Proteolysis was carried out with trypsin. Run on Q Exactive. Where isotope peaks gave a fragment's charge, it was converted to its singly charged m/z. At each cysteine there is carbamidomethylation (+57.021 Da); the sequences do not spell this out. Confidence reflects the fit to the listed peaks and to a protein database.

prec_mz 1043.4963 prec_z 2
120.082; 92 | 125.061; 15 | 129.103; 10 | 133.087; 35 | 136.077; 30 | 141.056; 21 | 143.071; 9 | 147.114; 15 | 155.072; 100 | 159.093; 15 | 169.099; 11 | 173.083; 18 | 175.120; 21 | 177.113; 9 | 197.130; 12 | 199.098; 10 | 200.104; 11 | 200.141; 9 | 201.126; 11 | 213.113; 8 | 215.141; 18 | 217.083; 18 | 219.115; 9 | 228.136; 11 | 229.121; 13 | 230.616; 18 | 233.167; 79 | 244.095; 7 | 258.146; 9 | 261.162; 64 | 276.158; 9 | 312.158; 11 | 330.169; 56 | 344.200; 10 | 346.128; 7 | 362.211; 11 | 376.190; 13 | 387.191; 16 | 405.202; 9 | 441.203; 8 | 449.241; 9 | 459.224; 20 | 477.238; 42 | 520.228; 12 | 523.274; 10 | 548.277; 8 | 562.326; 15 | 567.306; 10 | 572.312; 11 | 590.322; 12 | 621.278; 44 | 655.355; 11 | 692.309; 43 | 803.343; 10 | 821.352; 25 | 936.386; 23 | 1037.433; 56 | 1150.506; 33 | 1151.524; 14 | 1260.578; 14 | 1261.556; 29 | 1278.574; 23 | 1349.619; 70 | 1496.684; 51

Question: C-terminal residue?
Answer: K (lysine).

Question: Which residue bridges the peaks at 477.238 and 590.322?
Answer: For a gap of 113.084, the match is leucine or isoleucine (L/I), with residue mass 113.084.

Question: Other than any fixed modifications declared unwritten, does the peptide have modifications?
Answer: No, none to report.

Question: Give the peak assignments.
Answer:
147.11 → y1 +K
276.16 → y2 +E
405.20 → y3 +E
520.23 → y4 +D
621.28 → y5 +T
692.31 → y6 +A
821.35 → y7 +E
936.39 → y8 +D
1037.43 → y9 +T
1278.57 → y11 +QL
1349.62 → y12 +A
1496.68 → y13 +F
261.16 → b2 +FL
362.21 → b3 +T
477.24 → b4 +D
590.32 → b5 +L
129.10 → y1-H2O
258.15 → y2-H2O
387.19 → y3-H2O
803.34 → y7-H2O
1260.58 → y11-H2O
1261.56 → y11-NH3
344.20 → b3-H2O
459.22 → b4-H2O
572.31 → b5-H2O
233.17 → a2
449.24 → a4
562.33 → a5
197.13 → LT-H2O internal
200.10 → AQ internal
201.13 → DL-CO internal
215.14 → LT internal
217.08 → TD internal
219.12 → FA internal
229.12 → DL internal
312.16 → LTD-H2O internal
330.17 → LTD internal
346.13 → TDE internal
376.19 → DLF internal
120.08 → imm(F)

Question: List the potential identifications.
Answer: FLTDLFAQLTDEATDEEK
Probability correct: 0.99

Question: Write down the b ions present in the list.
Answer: b2, b3, b4 and b5.

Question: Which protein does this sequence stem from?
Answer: Serine/threonine-protein phosphatase 4 regulatory subunit 3A (PPP4R3A, Q6IN85), residues 310 to 327.